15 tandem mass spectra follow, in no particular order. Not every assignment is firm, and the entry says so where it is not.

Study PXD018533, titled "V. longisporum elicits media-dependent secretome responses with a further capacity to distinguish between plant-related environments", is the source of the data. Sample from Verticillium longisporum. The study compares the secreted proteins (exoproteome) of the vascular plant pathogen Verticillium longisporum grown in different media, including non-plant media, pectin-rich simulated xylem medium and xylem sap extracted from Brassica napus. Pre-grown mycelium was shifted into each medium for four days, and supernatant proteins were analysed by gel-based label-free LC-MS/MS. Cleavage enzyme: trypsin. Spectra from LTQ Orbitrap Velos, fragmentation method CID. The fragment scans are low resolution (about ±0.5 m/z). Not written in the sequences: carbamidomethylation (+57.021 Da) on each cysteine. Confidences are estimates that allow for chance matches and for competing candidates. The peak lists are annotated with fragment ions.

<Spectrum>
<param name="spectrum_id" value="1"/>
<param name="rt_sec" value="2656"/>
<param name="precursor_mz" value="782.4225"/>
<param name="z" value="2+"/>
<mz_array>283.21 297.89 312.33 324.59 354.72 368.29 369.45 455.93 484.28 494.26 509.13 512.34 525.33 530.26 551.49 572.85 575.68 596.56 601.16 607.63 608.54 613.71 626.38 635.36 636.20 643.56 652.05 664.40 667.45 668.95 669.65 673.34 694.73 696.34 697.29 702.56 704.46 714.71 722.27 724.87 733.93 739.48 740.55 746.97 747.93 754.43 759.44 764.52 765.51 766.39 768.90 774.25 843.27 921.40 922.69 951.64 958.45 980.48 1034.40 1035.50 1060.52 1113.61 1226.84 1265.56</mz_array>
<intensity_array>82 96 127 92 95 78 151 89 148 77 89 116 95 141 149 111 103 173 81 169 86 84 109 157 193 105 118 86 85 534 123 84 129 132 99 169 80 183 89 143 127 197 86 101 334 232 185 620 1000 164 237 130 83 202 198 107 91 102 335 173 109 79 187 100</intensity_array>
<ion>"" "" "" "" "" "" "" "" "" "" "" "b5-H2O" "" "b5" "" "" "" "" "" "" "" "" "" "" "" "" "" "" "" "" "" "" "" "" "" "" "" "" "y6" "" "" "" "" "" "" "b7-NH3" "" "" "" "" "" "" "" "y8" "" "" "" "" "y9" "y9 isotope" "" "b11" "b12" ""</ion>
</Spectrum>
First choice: IDTTVLQAN(+0.98)GVLYR
Confidence: fair, 75%
Close rivals: IDTTVLQ(+0.98)ANGVLYR [speculative, 10%]
Too few site-determining ions to place the modification firmly.

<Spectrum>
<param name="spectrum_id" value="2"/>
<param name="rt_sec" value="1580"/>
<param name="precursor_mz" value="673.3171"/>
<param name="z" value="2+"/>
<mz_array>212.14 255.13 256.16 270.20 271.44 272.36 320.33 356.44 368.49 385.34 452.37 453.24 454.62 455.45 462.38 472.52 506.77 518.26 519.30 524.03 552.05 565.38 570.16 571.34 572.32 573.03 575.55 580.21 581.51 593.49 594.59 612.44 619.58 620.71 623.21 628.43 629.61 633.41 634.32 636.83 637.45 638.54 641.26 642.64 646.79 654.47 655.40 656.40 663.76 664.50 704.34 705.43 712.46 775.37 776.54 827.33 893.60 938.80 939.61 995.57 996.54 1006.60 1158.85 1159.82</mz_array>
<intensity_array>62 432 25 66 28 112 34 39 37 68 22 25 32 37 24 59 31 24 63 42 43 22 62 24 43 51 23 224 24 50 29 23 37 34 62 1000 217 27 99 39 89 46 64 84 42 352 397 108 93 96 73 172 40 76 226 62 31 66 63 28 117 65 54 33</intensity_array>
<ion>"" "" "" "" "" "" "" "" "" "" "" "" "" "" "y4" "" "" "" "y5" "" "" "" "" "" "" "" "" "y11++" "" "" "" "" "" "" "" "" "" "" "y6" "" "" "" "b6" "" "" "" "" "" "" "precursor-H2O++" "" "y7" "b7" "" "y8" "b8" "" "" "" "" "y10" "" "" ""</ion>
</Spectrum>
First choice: VSYGYAADGN(+0.98)SIK
Confidence: good, 95%

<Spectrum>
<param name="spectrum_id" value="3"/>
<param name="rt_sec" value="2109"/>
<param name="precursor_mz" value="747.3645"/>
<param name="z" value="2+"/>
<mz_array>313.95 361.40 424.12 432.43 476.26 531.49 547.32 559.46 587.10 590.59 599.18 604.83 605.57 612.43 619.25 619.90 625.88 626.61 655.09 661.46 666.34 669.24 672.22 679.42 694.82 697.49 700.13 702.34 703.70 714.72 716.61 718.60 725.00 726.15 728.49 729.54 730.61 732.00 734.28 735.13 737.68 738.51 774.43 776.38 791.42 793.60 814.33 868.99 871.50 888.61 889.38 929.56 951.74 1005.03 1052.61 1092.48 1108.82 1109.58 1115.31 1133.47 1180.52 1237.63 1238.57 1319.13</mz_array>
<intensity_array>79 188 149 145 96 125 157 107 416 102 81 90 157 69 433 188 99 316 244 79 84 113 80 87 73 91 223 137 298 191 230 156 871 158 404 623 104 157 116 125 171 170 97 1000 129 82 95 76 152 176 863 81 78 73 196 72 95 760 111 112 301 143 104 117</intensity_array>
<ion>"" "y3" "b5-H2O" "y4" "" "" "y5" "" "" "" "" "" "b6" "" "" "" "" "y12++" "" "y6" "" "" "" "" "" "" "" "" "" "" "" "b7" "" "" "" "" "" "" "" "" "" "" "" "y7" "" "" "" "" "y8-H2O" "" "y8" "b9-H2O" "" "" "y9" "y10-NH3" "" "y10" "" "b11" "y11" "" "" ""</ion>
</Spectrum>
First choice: ELAAGYLN(+0.98)NDASVR
Confidence: tentative, 55%
Close rivals: ELAAGYLNN(+0.98)DASVR [tentative, 45%]
Too few site-determining ions to place the modification firmly.

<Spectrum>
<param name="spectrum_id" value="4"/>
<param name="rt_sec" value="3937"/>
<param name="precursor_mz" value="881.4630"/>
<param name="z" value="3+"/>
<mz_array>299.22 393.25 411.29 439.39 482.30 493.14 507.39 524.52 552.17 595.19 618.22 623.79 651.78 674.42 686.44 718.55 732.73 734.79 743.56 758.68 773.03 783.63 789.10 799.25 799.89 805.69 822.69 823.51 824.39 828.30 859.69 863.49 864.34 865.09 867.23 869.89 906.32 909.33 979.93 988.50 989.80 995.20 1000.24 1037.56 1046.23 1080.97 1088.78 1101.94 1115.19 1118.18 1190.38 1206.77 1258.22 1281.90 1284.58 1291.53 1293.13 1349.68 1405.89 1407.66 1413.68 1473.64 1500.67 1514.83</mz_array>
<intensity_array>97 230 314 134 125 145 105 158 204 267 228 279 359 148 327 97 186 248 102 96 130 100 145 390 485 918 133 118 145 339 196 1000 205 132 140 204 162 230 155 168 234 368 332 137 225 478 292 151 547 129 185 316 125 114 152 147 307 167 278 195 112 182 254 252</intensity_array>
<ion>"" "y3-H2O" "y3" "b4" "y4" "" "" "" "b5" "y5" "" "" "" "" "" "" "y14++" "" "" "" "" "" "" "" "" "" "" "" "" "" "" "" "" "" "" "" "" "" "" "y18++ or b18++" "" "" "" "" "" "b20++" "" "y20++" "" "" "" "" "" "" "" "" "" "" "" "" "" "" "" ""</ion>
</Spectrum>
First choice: DLPLINPN(+0.98)WLTDPTDVAVAIATYK with an M+1 precursor
Confidence: speculative, 20%
Close rivals: DLPLIN(+0.98)PNWLTDPTDVAVAIATYK with an M+1 precursor [speculative, 5%]

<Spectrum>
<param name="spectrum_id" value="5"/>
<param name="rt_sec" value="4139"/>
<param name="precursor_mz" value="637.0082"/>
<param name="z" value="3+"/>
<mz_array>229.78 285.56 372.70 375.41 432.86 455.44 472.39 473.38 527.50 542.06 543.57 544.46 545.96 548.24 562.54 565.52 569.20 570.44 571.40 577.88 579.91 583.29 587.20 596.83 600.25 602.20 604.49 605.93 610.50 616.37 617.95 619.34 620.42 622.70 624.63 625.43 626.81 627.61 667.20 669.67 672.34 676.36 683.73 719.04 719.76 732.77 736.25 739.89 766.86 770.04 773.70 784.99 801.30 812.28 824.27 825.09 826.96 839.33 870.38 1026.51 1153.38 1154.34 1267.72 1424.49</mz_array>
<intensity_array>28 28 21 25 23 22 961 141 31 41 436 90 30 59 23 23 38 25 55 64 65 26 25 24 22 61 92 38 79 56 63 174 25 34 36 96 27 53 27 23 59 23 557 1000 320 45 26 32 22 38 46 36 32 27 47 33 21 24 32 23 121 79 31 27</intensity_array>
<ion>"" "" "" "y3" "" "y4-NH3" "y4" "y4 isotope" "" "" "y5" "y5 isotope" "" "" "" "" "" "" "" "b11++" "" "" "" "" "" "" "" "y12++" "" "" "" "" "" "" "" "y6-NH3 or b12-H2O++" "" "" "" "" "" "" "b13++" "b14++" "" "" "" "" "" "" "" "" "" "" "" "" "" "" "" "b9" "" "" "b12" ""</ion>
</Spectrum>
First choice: DGYQ(+0.98)YATILGALVAPLSR
Confidence: fair, 75%

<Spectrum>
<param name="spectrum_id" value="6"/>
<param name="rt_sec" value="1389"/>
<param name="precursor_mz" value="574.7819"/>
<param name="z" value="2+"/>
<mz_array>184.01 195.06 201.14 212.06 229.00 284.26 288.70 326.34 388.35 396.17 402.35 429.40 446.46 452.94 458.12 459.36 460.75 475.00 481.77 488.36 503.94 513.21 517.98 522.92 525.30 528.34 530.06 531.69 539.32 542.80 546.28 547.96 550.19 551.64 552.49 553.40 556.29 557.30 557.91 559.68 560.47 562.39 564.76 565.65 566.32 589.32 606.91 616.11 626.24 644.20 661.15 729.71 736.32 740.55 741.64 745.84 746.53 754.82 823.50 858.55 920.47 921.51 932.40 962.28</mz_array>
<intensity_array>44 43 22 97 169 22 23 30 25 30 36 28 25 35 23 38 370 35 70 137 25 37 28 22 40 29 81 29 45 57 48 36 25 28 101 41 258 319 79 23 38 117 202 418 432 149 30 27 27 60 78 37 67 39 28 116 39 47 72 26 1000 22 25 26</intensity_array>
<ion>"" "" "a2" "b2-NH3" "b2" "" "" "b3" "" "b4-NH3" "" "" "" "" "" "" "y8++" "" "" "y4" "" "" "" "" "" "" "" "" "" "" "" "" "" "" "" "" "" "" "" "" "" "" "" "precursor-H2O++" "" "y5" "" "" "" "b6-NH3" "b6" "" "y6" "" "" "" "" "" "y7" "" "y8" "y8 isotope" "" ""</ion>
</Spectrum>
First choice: NNPSFTPE(+14.02)TK
Confidence: good, 85%

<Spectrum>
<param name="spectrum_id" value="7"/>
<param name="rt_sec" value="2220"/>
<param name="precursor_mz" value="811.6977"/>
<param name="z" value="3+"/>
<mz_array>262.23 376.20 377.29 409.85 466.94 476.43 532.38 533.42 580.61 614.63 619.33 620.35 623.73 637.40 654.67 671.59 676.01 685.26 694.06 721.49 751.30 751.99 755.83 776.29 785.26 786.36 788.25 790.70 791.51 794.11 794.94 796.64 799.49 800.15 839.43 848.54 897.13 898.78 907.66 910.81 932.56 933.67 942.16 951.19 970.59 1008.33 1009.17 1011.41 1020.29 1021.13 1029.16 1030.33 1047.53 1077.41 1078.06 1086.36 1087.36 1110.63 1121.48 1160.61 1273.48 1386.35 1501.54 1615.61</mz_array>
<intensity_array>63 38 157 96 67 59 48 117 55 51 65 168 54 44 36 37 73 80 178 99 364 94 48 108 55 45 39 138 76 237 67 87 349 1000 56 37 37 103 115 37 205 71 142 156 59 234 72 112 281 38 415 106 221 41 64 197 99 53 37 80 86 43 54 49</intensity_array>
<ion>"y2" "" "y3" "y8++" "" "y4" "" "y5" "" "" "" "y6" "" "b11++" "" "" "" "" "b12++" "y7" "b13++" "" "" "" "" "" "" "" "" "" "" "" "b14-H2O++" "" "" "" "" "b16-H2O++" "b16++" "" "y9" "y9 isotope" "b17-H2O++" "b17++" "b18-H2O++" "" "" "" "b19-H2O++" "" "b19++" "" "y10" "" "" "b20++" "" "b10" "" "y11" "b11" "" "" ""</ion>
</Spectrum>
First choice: FGTGHIYSSCYLDNPTSGVN(+0.98)SR
Confidence: good, 95%

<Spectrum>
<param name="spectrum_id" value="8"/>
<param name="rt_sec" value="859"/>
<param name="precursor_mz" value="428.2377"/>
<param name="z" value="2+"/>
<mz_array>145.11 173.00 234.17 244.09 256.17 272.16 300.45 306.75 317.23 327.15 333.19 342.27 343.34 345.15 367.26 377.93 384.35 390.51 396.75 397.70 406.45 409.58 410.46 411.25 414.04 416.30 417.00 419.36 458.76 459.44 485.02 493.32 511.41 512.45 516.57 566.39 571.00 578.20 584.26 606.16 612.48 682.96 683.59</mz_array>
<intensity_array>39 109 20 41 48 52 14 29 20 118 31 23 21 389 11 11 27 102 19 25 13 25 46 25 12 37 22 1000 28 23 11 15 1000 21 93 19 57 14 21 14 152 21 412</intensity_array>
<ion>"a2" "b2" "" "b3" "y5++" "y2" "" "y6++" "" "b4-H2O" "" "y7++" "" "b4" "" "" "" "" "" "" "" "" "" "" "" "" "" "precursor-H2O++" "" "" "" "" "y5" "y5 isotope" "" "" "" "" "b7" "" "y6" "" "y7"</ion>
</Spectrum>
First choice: TAATPAAPR
Confidence: firm, 99%

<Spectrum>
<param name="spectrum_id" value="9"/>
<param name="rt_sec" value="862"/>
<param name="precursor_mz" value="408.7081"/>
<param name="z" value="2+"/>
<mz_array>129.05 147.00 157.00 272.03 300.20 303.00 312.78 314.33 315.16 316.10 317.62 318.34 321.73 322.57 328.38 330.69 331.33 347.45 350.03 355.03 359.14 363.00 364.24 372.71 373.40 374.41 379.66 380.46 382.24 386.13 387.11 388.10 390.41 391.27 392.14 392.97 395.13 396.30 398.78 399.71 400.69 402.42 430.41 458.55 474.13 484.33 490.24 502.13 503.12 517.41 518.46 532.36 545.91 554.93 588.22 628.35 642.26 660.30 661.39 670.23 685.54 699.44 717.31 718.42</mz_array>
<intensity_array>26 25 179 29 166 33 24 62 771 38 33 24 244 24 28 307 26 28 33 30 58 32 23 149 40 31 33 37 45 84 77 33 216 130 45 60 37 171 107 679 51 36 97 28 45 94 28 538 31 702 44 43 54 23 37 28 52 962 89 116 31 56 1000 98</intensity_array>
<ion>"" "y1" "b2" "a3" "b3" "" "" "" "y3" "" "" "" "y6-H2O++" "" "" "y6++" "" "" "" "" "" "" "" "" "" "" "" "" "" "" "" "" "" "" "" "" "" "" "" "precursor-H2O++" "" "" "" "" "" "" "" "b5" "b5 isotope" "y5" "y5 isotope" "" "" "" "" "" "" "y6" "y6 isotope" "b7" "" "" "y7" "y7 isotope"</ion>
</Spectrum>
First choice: VGE(+14.02)SDPAK
Confidence: good, 90%

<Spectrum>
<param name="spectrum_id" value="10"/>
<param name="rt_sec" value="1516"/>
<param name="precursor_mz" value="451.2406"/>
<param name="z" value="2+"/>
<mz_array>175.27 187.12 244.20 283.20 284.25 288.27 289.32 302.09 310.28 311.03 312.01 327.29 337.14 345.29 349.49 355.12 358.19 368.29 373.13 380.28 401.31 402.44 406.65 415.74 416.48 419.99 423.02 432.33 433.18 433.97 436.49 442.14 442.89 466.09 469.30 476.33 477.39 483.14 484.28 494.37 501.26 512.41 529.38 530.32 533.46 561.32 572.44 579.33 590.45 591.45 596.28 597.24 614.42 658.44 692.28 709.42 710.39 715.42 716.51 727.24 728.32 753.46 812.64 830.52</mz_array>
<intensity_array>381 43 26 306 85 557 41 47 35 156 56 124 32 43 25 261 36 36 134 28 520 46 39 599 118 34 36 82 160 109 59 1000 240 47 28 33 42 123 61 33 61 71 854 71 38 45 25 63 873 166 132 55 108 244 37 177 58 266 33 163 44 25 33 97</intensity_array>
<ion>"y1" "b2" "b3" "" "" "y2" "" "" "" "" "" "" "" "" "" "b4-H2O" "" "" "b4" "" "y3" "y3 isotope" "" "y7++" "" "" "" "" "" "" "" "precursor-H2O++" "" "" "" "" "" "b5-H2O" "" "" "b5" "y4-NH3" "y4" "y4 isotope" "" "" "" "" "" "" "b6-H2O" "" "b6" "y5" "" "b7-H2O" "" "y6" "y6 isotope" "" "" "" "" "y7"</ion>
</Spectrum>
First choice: AN(+0.98)GEQLLR
Confidence: firm, 99%

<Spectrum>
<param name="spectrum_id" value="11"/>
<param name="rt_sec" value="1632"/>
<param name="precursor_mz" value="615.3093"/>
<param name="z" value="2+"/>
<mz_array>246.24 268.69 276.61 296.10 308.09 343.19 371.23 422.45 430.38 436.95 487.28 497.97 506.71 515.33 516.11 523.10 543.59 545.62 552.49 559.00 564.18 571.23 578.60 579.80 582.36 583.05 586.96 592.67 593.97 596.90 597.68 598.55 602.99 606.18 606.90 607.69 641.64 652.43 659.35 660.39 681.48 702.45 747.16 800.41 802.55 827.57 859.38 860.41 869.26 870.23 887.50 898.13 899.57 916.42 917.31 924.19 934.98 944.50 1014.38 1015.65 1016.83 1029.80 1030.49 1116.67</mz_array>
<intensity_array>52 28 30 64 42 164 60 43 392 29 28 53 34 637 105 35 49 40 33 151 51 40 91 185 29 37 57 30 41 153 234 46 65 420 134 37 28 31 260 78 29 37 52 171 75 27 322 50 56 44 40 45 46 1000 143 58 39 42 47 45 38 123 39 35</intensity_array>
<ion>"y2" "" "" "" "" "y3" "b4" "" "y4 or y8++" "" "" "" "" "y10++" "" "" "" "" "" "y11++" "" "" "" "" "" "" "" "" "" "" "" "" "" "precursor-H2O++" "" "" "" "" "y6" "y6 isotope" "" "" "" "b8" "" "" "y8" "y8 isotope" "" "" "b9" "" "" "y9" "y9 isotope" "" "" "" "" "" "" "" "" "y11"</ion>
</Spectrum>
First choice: LSIGGE(+14.02)NDSPAR
Confidence: good, 90%

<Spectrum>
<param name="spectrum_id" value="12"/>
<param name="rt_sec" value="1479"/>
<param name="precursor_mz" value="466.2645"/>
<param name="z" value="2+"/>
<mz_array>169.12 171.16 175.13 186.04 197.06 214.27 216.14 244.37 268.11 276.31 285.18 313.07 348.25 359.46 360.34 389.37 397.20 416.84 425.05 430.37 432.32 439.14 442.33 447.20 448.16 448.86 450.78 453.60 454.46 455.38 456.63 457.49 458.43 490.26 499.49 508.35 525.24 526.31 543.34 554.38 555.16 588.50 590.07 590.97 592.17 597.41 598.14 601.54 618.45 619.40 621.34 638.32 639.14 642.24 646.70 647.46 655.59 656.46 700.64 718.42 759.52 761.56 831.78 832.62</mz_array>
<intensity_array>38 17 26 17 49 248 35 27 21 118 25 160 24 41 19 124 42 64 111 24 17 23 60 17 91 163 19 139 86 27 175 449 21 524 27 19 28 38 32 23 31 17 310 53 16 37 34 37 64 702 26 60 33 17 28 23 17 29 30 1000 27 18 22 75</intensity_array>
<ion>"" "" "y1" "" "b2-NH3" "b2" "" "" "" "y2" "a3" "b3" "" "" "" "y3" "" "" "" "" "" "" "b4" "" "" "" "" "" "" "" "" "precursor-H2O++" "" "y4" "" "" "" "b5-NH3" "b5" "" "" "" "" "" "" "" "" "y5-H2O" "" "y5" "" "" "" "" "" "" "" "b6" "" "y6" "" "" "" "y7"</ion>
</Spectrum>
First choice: VNVQ(+0.98)TLTR
Confidence: firm, 99%

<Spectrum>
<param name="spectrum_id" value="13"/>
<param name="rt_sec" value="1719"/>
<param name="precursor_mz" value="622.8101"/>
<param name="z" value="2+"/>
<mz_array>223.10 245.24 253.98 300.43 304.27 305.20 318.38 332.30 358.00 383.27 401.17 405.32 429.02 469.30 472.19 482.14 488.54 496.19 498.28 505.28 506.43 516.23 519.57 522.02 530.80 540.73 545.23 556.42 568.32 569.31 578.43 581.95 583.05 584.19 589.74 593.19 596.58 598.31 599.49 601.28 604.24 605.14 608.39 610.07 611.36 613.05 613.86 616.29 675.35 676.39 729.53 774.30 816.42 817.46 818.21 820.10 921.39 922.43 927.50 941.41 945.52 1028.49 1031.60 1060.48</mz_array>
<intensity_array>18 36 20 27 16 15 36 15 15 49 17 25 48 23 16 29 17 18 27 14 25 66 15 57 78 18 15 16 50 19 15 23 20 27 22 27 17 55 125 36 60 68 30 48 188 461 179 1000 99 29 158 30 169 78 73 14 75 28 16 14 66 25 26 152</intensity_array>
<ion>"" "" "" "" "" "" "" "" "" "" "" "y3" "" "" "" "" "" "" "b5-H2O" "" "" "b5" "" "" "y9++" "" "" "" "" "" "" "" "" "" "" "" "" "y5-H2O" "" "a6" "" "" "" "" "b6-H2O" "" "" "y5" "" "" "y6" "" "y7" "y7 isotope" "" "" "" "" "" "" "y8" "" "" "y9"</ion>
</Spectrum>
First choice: ALDESLPNSE(+14.02)R
Confidence: fair, 75%

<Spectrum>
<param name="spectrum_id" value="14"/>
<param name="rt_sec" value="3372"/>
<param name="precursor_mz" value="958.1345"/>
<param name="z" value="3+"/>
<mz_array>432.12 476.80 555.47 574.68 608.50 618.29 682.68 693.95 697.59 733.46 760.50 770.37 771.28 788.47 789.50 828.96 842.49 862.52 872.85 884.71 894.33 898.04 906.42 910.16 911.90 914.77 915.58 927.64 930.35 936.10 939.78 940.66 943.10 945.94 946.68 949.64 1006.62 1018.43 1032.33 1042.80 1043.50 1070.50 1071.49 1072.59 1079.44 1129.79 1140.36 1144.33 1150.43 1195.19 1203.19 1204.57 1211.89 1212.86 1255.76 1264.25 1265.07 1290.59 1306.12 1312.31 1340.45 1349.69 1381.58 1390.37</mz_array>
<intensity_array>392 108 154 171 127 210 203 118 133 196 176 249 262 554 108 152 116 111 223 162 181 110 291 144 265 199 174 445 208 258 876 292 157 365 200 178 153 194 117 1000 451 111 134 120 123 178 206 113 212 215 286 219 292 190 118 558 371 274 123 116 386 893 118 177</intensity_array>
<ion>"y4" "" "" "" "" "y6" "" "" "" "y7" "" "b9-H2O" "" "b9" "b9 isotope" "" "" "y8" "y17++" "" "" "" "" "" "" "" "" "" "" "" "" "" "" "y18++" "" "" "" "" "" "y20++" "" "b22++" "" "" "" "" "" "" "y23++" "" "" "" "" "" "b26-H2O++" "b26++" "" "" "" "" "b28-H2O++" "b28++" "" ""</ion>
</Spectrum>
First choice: GTVVTDGGTPPFPN(+0.98)GIDIAEAEDSVSAVR
Confidence: fair, 80%

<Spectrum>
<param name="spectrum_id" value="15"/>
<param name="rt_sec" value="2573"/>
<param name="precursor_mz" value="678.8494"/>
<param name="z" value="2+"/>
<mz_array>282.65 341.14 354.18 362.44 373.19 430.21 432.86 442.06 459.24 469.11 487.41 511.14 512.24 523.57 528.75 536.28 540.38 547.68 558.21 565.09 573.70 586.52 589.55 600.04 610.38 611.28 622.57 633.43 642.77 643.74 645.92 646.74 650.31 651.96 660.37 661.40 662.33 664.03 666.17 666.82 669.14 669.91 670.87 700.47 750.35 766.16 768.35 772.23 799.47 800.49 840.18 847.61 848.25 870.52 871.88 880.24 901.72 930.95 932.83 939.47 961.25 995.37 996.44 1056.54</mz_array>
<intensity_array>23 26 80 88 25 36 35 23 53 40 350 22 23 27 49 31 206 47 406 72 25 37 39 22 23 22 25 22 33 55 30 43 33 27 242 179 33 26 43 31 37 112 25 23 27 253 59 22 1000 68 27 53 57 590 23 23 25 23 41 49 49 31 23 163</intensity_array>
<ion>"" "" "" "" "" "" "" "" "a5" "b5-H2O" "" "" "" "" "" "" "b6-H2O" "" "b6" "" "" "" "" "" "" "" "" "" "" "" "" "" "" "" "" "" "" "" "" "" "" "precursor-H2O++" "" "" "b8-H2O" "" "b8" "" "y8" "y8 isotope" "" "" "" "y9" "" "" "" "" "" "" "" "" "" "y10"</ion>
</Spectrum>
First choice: GAGN(+0.98)WAPINIGTGK
Confidence: firm, 98%